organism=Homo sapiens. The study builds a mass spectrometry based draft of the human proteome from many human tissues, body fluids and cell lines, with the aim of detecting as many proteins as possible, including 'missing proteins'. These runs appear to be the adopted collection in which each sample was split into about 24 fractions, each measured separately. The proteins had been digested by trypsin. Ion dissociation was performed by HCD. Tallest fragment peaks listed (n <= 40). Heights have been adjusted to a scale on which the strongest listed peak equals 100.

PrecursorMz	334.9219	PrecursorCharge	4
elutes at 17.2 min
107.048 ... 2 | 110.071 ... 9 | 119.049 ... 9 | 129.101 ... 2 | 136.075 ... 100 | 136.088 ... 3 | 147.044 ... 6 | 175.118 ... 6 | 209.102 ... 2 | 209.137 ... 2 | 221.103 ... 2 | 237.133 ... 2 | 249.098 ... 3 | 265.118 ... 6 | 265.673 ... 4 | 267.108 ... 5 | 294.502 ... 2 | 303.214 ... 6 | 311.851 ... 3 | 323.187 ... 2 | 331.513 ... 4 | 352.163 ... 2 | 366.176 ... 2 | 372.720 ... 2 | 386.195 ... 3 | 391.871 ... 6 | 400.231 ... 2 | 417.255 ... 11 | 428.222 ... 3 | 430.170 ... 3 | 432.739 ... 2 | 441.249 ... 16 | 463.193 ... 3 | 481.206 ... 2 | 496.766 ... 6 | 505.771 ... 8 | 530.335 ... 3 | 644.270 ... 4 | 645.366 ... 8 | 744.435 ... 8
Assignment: YYEHVDINKR
ID confidence: near certain, 99%
Chemical formula: C60H89N17O18 | Precursor mass error: +1.0 ppm | Intensity explained: 81% | Cleavages seen: 9 of 9 | Taxon: Homo sapiens
Annotation:
ion	m/z
immonium H	110.071
immonium Y	136.075
y1	175.118
int(HV-CO)	209.137
int(HV)	237.133
int(EH-H2O)	249.098
y4++	265.673
int(EH)	267.108
y7+++	294.502
y2	303.214
y5++	323.187
int(HVD)	352.163
int(EHV)	366.176
y6++	372.720
y9+++	391.871
y3-NH3	400.231
y3	417.255
int(YEH)	430.170
y7-NH3++	432.739
y7++	441.249
int(EHVD)	481.206
y8-H2O++	496.766
y8++	505.771
y4	530.335
y5	645.366
y6	744.435